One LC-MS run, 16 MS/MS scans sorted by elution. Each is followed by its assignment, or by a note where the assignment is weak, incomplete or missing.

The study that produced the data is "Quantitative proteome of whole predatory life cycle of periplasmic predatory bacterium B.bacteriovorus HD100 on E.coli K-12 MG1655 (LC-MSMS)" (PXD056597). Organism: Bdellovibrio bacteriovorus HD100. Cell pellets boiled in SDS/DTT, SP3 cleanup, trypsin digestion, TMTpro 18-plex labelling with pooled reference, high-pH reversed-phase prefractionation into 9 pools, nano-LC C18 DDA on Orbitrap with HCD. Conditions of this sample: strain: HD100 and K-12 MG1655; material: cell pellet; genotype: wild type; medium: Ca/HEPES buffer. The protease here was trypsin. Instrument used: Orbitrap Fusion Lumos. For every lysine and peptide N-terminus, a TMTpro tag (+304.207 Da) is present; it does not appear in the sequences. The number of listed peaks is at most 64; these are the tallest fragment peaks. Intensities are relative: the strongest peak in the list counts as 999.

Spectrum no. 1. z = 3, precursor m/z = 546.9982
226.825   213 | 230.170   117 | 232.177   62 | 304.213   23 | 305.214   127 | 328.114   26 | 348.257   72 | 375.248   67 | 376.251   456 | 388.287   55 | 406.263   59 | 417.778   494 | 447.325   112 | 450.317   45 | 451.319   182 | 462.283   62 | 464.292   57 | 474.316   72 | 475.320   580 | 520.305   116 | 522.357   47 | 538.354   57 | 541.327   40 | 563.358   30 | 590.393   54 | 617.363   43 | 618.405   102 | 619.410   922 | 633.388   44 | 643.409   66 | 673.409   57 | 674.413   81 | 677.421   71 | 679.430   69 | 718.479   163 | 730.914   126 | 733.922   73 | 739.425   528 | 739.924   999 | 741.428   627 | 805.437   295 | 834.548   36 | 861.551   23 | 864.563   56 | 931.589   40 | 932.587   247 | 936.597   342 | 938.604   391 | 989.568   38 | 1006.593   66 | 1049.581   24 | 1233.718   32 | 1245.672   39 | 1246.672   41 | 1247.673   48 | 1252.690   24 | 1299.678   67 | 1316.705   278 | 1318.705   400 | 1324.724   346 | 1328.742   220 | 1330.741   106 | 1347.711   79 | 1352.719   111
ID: TNLGDVQKR
Estimated probability: 90%
Other contenders: n/a
Species: Bdellovibrio bacteriovorus
Stretches of unproven order: G4-D5, V6-Q7, K8-R9
Peak identities: y2^2+ (304.21), intact tag (305.21), b1 (406.26), y4^2+ (417.78), b2 (520.31), precursor-NH3^3+ (541.33), y2-NH3 (590.39), y8^2+ (617.36), b3 (633.39), b5 (805.44), y4 (834.55), y6-NH3 (989.57), y6 (1006.59), y8 (1233.72)

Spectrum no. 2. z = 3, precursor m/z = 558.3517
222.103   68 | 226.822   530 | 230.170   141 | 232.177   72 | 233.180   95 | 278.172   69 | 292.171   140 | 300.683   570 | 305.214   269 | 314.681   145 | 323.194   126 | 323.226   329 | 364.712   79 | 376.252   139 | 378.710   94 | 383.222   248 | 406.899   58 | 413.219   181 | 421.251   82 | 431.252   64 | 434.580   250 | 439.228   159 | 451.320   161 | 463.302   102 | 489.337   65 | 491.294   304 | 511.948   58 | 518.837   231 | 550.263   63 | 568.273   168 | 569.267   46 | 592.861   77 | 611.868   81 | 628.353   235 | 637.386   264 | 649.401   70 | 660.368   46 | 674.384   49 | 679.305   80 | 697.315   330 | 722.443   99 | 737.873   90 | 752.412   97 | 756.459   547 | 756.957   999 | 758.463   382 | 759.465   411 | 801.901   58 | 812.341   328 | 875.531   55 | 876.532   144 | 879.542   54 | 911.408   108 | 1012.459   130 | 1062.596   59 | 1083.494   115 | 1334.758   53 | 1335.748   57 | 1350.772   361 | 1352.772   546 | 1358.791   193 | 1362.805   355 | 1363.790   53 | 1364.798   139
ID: ALKDGEK
Estimated probability: 90%
Other contenders: n/a
Species: Bdellovibrio bacteriovorus
Stretches of unproven order: G5-E6
Peak identities: intact tag (305.21), b1 (376.25), y1 (451.32), b2 (489.34), b4^2+ (518.84), y5^2+ (592.86), b6^2+ (611.87), y3 (637.39), y6^2+ (649.40), y4 (752.41)

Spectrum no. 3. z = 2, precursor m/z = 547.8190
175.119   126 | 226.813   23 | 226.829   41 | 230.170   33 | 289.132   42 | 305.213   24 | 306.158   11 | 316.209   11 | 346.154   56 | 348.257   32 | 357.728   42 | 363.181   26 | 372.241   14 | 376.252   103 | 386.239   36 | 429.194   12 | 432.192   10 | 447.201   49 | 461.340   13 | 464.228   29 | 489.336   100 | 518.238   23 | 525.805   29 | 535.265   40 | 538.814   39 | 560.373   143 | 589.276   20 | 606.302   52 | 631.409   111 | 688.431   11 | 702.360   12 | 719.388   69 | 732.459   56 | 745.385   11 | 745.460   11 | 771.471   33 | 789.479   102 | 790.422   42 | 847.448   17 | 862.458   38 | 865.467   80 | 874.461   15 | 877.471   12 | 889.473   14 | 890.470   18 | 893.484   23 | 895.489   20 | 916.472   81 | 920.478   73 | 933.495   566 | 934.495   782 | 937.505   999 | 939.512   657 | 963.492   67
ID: ALAATGMR
Estimated probability: 99%
Other contenders: n/a
Species: Bdellovibrio bacteriovorus
Stretches of unproven order: none
Peak identities: y1 (175.12), y2-NH3 (289.13), intact tag (305.21), y2 (306.16), y3-NH3 (346.15), a1 (348.26), y3 (363.18), b1 (376.25), y4-NH3 (447.20), a2 (461.34), y4 (464.23), b2 (489.34), y5-NH3 (518.24), y5 (535.27), precursor-H2O^2+ (538.81), b3 (560.37), y6-NH3 (589.28), y6 (606.30), b4 (631.41), y7-NH3 (702.36), y7 (719.39), b5 (732.46), b6-H2O (771.47), b6 (789.48)

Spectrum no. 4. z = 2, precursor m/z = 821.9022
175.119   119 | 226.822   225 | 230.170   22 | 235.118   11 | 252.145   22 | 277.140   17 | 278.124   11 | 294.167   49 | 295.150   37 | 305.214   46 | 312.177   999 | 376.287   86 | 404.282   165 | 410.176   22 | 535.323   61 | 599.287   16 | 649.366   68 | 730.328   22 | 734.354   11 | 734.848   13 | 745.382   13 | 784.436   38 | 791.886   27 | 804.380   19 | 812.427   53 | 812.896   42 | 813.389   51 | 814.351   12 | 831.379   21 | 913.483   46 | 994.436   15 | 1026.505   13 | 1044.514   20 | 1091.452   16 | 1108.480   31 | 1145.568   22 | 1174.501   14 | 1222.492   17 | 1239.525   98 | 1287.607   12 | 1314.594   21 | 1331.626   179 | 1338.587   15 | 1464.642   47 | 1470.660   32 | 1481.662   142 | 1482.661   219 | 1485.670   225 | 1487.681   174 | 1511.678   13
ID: VMNYTMTADHR
Estimated probability: 99%
Other contenders: n/a
Species: Bdellovibrio bacteriovorus
Stretches of unproven order: A8-D9
Peak identities: y1 (175.12), y2-H2O (294.17), y2-NH3 (295.15), intact tag (305.21), y2 (312.18), a1 (376.29), b1 (404.28), y3-NH3 (410.18), b2 (535.32), y5 (599.29), b3 (649.37), y6 (730.33), b10^2+ (734.85), a4 (784.44), b4 (812.43), precursor-H2O^2+ (812.90), precursor-NH3^2+ (813.39), y7-NH3 (814.35), y7 (831.38), b5 (913.48), y8 (994.44), b6-H2O (1026.51), b6 (1044.51), y9-NH3 (1091.45), y9 (1108.48), b7 (1145.57), y10-NH3 (1222.49), y10 (1239.53), b9-NH3 (1314.59), b9 (1331.63)

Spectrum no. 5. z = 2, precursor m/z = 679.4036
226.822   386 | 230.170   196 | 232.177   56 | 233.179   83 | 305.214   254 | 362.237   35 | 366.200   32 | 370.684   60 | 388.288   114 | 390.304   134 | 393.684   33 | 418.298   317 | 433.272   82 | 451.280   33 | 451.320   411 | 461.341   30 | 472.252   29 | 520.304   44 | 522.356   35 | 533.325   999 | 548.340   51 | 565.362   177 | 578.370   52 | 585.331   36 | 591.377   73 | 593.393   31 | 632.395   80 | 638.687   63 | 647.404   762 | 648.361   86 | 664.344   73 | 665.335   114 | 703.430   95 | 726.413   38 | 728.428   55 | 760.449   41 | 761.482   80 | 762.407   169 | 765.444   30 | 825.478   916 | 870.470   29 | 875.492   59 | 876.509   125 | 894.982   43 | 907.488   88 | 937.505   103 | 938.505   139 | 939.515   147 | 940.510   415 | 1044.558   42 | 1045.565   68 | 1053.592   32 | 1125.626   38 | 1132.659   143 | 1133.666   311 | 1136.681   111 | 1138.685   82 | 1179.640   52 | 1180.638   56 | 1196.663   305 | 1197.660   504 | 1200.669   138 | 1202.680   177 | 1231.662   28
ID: LDVAGM(+15.99)K
Estimated probability: 99%
Other contenders: n/a
Species: Bdellovibrio bacteriovorus
Stretches of unproven order: none
Peak identities: intact tag (305.21), a1 (390.30), b1 (418.30), y1 (451.32), b2 (533.33), y3-CH4SO (591.38), b3 (632.40), precursor-CH4SO^2+ (647.40), b4 (703.43), y4 (726.41), b5 (760.45), y5-CH4SO (761.48), y5 (825.48), y6-CH4SO (876.51), b6 (907.49), y6 (940.51)

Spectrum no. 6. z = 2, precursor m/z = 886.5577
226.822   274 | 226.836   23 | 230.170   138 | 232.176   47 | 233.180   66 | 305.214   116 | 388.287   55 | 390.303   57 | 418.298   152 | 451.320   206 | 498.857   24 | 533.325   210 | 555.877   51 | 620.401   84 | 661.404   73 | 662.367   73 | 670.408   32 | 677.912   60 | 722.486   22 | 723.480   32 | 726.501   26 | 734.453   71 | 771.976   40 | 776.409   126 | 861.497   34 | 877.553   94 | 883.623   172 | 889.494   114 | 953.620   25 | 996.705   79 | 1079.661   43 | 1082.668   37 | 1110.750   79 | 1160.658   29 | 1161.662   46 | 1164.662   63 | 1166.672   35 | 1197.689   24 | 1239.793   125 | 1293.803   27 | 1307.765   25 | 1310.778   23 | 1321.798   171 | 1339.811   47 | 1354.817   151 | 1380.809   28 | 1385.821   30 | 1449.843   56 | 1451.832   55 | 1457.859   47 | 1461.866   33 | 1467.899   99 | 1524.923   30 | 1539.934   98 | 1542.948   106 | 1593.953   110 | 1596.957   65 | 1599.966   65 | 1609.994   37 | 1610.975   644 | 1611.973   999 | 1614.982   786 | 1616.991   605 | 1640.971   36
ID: LDENLKK
Estimated probability: 99%
Other contenders: n/a
Species: Bdellovibrio bacteriovorus
Stretches of unproven order: none
Peak identities: intact tag (305.21), a1 (390.30), b1 (418.30), y1 (451.32), b2 (533.33), y4^2+ (555.88), y5^2+ (620.40), b6^2+ (661.40), b3 (662.37), y6^2+ (677.91), b4 (776.41), a5 (861.50), precursor-H2O^2+ (877.55), y2 (883.62), b5 (889.49), y3 (996.71), y4 (1110.75), y5 (1239.79), a6 (1293.80), b6 (1321.80), y6 (1354.82)

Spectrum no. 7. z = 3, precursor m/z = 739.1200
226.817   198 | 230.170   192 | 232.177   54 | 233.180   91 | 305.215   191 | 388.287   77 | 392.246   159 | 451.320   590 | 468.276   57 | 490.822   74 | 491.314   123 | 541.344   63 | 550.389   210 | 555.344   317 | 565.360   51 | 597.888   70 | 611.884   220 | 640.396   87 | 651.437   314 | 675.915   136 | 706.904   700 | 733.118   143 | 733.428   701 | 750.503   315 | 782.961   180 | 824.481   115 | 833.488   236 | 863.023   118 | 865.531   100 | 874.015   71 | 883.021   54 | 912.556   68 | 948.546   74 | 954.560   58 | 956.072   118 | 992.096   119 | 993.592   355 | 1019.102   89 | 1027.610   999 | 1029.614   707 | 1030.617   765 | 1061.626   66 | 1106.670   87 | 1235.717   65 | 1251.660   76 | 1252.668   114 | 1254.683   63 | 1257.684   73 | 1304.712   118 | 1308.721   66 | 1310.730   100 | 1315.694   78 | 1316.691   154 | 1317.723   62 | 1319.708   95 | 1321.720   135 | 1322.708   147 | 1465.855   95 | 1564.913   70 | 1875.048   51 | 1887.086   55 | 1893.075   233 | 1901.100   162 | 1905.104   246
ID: SVGKEIGADVTVK
Estimated probability: 99%
Other contenders: n/a
Species: Bdellovibrio bacteriovorus
Stretches of unproven order: G3-K4
Peak identities: intact tag (305.22), b1 (392.25), y1 (451.32), b4^2+ (490.82), b2 (491.31), y2 (550.39), b5^2+ (555.34), b6^2+ (611.88), b7^2+ (640.40), y3 (651.44), b8^2+ (675.92), precursor-H2O^3+ (733.12), b9^2+ (733.43), y4 (750.50), b10^2+ (782.96), b11-H2O^2+ (824.48), b11^2+ (833.49), y11^2+ (863.02), y5 (865.53), b12-H2O^2+ (874.02), b12^2+ (883.02), y12^2+ (912.56), y7 (993.59), y8 (1106.67), y9 (1235.72), b9 (1465.86), b10 (1564.91)

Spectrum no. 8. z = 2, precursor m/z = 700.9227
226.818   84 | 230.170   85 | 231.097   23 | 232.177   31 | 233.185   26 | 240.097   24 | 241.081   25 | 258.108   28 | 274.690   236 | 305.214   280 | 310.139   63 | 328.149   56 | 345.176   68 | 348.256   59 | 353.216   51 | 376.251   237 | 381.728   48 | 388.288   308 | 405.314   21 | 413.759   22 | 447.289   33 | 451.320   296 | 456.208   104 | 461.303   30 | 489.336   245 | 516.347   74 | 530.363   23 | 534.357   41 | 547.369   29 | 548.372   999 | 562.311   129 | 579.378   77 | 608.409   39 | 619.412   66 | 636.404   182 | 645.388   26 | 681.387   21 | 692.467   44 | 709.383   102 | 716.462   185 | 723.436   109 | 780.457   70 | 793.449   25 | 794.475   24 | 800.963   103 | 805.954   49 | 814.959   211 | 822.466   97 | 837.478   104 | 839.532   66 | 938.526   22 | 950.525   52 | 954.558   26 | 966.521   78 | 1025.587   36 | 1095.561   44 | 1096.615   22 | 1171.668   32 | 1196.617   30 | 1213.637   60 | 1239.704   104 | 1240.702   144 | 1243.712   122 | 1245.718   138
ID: AADFIQK
Estimated probability: 99%
Other contenders: n/a
Species: Bdellovibrio bacteriovorus
Stretches of unproven order: none
Peak identities: intact tag (305.21), a1 (348.26), b1 (376.25), b2 (447.29), y1 (451.32), b3 (562.31), y2 (579.38), a4 (681.39), y3 (692.47), b4 (709.38), a5 (794.48), b5 (822.47), y4 (839.53), b6 (950.53), y5 (954.56), y6 (1025.59)

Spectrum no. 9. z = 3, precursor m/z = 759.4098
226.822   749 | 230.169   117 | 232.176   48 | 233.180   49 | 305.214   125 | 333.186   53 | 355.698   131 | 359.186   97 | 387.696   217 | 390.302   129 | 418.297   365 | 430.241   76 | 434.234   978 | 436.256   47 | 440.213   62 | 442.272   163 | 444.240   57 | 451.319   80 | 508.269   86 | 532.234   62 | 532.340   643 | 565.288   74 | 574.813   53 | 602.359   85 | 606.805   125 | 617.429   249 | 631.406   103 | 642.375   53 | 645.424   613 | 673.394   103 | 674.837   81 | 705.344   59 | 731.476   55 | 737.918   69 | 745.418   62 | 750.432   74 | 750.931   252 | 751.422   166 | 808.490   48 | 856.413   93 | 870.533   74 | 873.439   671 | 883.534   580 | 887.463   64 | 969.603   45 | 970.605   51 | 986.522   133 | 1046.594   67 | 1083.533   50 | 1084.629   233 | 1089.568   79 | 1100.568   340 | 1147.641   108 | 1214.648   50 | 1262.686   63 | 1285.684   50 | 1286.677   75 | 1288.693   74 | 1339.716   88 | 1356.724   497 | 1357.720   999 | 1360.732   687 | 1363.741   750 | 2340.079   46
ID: HM(+15.99)QGLQNTYPLATVAVGR
Estimated probability: 90%
Other contenders: n/a
Species: Bdellovibrio bacteriovorus
Stretches of unproven order: M2-Q3, P10-L11, T13-R18
Peak identities: intact tag (305.21), b3^2+ (359.19), b4^2+ (387.70), b1 (442.27), b5^2+ (444.24), b6^2+ (508.27), b7^2+ (565.29), y6 (602.36), b8-H2O^2+ (606.81), y7 (673.39), y9 (883.53), b5 (887.46), y10 (1046.59), y11 (1147.64)
Probable co-eluting peptide: LNIPAGVDTGTR/2 at m/z 759.43, with y3 (333.19), y4 (434.23), b2 (532.34), b3 (645.42), b6 (870.53), y9 (873.44), b7 (969.60), y10 (986.52), b8 (1084.63), y11 (1100.57)

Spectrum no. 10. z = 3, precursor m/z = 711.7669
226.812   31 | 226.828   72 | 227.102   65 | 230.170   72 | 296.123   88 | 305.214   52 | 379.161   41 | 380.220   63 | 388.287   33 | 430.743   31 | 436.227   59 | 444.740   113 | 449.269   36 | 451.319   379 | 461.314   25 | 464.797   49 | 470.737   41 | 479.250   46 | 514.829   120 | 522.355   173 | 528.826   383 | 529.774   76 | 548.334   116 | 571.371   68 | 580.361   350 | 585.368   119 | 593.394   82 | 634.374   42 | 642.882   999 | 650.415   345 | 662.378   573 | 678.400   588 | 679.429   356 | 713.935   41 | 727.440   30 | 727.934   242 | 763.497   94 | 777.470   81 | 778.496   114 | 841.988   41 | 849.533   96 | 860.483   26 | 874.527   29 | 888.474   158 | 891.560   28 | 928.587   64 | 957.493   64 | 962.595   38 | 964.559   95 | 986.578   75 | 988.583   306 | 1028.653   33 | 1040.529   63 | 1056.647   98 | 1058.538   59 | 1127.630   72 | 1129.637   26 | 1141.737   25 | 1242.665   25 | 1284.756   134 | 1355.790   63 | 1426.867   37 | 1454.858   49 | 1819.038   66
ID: RPVSLAQIDAVVEK
Estimated probability: 99%
Other contenders: n/a
Species: Bdellovibrio bacteriovorus
Stretches of unproven order: P2-A6
Peak identities: intact tag (305.21), y1 (451.32), b1 (461.31), b6^2+ (464.80), b7^2+ (528.83), y2 (580.36), b8^2+ (585.37), b9-NH3^2+ (634.37), b9^2+ (642.88), b10^2+ (678.40), y3 (679.43), b4-NH3 (727.44), b11^2+ (727.93), b12^2+ (777.47), y4 (778.50), b13^2+ (841.99), y5 (849.53), b6 (928.59), y6 (964.56), a7 (1028.65), b7 (1056.65), b9 (1284.76), b10 (1355.79), a11 (1426.87), b11 (1454.86)

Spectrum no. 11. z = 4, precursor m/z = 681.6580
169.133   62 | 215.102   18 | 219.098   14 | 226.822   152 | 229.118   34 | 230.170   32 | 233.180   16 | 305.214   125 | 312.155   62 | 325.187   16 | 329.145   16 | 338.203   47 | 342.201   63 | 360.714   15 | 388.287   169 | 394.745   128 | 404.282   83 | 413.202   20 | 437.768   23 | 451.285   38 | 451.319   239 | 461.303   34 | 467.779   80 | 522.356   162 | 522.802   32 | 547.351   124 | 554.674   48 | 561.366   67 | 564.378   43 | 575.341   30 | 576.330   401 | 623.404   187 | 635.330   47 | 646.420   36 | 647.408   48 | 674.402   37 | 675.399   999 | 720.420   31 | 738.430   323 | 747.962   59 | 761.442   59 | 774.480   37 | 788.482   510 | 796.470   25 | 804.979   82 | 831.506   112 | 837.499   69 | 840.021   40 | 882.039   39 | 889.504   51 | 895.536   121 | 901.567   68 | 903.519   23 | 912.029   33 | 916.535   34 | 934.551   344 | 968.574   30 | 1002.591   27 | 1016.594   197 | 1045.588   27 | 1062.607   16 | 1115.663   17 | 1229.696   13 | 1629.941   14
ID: VGDVILDVNKQPVDTAK
Estimated probability: 99%
Other contenders: n/a
Species: Bdellovibrio bacteriovorus
Stretches of unproven order: none
Peak identities: internal DV (215.10), internal LD (229.12), intact tag (305.21), internal PVD (312.16), internal QPV (325.19), internal DVN (329.15), internal ILD (342.20), y4-H2O^2+ (360.71), b1 (404.28), internal PVDT (413.20), y1 (451.32), b2 (461.30), y6^2+ (467.78), y2 (522.36), y7-H2O^2+ (522.80), internal NK (547.35), internal KQ (561.37), b3 (576.33), y3 (623.40), internal VNK (646.42), a4 (647.41), b4 (675.40), y4-H2O (720.42), y4 (738.43), y8^2+ (747.96), internal DVNK (761.44), internal VNKQ (774.48), b5 (788.48), y9-NH3^2+ (796.47), y9^2+ (804.98), b10^2+ (831.51), y5 (837.50), b11^2+ (895.54), b6 (901.57), y11-NH3^2+ (903.52), y11^2+ (912.03), y6-H2O (916.54), y6 (934.55), y12^2+ (968.57), b7 (1016.59), y7-NH3 (1045.59), y7 (1062.61), b8 (1115.66), b9 (1229.70)

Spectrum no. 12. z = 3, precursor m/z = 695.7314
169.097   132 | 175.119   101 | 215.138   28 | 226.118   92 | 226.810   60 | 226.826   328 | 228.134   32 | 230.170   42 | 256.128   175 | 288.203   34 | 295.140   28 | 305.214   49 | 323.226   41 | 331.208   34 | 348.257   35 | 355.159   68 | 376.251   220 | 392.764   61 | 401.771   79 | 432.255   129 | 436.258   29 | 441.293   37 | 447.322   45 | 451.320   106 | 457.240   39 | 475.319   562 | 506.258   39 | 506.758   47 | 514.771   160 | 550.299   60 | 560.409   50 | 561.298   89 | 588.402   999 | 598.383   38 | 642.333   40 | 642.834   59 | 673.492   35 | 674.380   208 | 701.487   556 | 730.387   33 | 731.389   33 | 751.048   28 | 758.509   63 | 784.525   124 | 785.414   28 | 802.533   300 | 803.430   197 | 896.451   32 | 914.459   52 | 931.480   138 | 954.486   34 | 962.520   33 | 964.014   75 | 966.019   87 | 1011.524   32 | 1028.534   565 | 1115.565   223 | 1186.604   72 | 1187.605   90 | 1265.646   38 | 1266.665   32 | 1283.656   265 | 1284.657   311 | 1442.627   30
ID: AVLITPASPQELETGVR
Estimated probability: 99%
Other contenders: n/a
Species: Bdellovibrio bacteriovorus
Stretches of unproven order: G15-V16
Peak identities: internal PA (169.10), y1 (175.12), internal IT (215.14), internal PQ (226.12), internal PAS (256.13), intact tag (305.21), y3 (331.21), a1 (348.26), internal PQE (355.16), b1 (376.25), y4 (432.26), a2 (447.32), y8-H2O^2+ (457.24), b2 (475.32), y9-NH3^2+ (506.26), y9-NH3^2+ isotope (506.76), y9^2+ (514.77), a3 (560.41), y5 (561.30), b3 (588.40), y12^2+ (642.33), y12^2+ isotope (642.83), a4 (673.49), y6 (674.38), b4 (701.49), b5-H2O (784.53), y7-H2O (785.41), b5 (802.53), y7 (803.43), y8-NH3 (914.46), y8 (931.48), y9 (1028.53), y10 (1115.57), y11 (1186.60), y11 isotope (1187.61), y12-H2O (1265.65), y12 (1283.66), y12 isotope (1284.66)

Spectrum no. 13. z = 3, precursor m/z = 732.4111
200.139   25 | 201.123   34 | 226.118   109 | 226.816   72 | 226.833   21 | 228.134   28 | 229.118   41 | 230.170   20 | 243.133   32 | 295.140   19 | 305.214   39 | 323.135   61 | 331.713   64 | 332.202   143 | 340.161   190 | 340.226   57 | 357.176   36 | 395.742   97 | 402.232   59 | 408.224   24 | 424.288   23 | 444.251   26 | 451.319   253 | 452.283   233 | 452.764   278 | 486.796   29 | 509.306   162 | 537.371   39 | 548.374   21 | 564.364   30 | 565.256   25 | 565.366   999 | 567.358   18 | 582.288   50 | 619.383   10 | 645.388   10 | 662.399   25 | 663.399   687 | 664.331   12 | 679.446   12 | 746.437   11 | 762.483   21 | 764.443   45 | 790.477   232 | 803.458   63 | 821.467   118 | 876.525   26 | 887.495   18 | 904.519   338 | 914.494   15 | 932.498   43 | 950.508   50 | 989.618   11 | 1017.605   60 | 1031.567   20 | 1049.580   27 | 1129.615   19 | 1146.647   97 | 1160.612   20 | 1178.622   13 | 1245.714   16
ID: FLPQNIEVEGTPDK
Estimated probability: 99%
Other contenders: n/a
Species: Bdellovibrio bacteriovorus
Stretches of unproven order: P3-Q4, P12-D13
Peak identities: internal NI-CO (200.14), internal EV-CO (201.12), internal PQ (226.12), internal NI (228.13), internal EV (229.12), internal IE (243.13), intact tag (305.21), y3^2+ (332.20), internal PQN (340.16), internal NIE (357.18), y5-H2O^2+ (402.23), a1 (424.29), y1 (451.32), b1 (452.28), a2 (537.37), b2 (565.37), internal PQNIE (582.29), y3-H2O (645.39), y3 (663.40), y4-H2O (746.44), a4 (762.48), y4 (764.44), b4 (790.48), y5-H2O (803.46), y5 (821.47), a5 (876.53), b5-NH3 (887.50), b5 (904.52), y6-H2O (932.50), y6 (950.51), b6 (1017.61), y7-H2O (1031.57), y7 (1049.58), b7-NH3 (1129.62), b7 (1146.65), y8-H2O (1160.61), y8 (1178.62), b8 (1245.71)

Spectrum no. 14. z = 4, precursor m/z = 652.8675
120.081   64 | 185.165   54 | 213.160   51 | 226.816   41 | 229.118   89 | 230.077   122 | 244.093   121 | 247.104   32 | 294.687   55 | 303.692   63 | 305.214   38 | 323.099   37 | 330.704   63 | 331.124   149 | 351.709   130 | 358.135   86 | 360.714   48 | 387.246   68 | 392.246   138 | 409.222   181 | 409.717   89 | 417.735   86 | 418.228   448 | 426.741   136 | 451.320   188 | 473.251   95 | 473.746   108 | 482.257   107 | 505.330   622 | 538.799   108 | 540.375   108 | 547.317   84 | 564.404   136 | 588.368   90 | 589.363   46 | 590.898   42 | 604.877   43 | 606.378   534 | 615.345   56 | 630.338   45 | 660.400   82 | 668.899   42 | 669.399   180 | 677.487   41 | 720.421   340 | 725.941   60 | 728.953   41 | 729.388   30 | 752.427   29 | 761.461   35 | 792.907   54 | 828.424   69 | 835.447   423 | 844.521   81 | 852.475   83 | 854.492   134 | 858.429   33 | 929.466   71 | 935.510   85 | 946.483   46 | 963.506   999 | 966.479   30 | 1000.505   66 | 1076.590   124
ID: GVQYIDAHAPNNAFEILK
Estimated probability: 80%
Other contenders: n/a
Peak identities: imm F (120.08), intact tag (305.21), y1 (451.32), y2 (564.40), b3 (589.36), b9^2+ (630.34), y3 (677.49), b4 (752.43), b12^2+ (792.91), b13^2+ (828.42), b6-NH3 (963.51), b15^2+ (966.48)

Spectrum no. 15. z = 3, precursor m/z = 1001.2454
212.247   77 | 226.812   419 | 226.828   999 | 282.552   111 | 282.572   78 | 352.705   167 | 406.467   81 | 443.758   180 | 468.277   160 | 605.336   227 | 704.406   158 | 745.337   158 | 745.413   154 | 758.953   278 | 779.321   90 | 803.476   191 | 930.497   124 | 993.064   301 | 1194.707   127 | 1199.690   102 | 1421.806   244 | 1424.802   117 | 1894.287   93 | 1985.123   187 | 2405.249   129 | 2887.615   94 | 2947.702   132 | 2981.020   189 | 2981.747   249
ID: YHVVTLPEELPLKEASELVAR
Estimated probability: 90%
Other contenders: n/a
Species: Bdellovibrio bacteriovorus
Stretches of unproven order: T5-L6, P7-L10, P11-E14, A15-R21
Peak identities: b3^2+ (352.71), b5-H2O^2+ (443.76), b1 (468.28), b2 (605.34), b3 (704.41), y7 (745.41), y11^2+ (758.95), b4 (803.48), y15^2+ (993.06), y15 (1985.12)

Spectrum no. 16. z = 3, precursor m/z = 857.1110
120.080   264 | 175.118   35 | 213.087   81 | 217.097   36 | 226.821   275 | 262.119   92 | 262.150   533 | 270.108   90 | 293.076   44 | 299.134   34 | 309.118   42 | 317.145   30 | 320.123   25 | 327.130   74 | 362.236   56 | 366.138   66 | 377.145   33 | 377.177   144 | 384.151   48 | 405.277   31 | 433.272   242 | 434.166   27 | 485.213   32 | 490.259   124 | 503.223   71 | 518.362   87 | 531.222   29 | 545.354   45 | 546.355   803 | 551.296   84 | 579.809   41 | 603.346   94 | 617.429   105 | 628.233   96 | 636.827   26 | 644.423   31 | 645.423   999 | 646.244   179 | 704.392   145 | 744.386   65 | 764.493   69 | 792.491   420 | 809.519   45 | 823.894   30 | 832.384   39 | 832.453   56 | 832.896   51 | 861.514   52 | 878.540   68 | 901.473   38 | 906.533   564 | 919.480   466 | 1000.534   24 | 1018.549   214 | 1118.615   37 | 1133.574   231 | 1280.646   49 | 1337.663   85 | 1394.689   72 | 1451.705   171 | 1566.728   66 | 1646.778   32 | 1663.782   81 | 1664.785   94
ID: GALVFNPDGGGFDVSQTLLDSR
Estimated probability: 99%
Other contenders: n/a
Species: Bdellovibrio bacteriovorus
Stretches of unproven order: none
Peak identities: imm F (120.08), y1 (175.12), internal PD (213.09), internal FN (262.12), y2 (262.15), internal PDG (270.11), internal SQT-H2O (299.13), internal SQT (317.15), internal GFD (320.12), internal NPD (327.13), b1 (362.24), internal GGFD (377.15), y3 (377.18), internal NPDG (384.15), a2 (405.28), b2 (433.27), y4 (490.26), a3 (518.36), b3 (546.36), y5 (603.35), a4 (617.43), b4 (645.42), y6 (704.39), a5 (764.49), b5 (792.49), y7 (832.45), a6 (878.54), y8-H2O (901.47), b6 (906.53), y8 (919.48), y9-H2O (1000.53), y9 (1018.55), b8 (1118.62), y10 (1133.57), y11 (1280.65), y12 (1337.66), y13 (1394.69), y14 (1451.71), y15 (1566.73), y16 (1663.78), y16 isotope (1664.79)